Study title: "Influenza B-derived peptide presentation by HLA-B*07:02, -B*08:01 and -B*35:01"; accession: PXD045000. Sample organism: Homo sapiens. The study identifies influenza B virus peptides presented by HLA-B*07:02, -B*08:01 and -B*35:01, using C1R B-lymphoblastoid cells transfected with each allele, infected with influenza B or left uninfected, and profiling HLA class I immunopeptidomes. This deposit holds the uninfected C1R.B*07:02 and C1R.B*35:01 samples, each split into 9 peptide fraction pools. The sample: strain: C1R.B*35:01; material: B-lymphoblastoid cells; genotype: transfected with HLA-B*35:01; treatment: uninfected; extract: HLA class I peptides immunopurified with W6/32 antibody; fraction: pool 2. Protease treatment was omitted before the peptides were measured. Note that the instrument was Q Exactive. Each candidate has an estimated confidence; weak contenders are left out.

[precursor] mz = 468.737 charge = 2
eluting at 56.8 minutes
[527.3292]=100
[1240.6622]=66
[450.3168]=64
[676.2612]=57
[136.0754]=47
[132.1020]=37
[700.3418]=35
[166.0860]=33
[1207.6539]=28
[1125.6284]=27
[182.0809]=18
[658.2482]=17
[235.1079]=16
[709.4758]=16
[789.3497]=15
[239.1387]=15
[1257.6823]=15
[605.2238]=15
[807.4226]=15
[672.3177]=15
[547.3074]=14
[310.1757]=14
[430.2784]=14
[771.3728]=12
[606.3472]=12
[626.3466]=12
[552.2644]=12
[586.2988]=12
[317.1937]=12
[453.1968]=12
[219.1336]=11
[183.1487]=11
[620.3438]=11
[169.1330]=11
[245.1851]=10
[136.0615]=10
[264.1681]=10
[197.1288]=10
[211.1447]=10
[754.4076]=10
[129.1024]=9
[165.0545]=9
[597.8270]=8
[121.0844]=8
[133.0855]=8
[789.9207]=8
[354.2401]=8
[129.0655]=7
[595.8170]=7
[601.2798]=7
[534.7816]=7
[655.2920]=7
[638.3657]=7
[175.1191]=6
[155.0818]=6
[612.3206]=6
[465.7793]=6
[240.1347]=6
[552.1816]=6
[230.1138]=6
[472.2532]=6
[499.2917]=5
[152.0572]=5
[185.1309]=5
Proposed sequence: VPFGANNAF
Confidence: high
Could also be: none close
PTMs: none | Formula: C44H61N11O12 | Share of listed intensity explained: 11% | Bonds covered: 5 of 8 | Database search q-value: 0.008 | Protein match: Helicase-like transcription factor (HLTF, Q14527) | Residues: 134-142 | Neutral mass: 935.459 Da | Stretches of unproven order: V1-P2, F3-A5
Annotated peaks: y1 166.09 | a2 169.13 | b2 197.13 | b5 472.25 | b6 586.30 | b7 700.34 | b8 771.37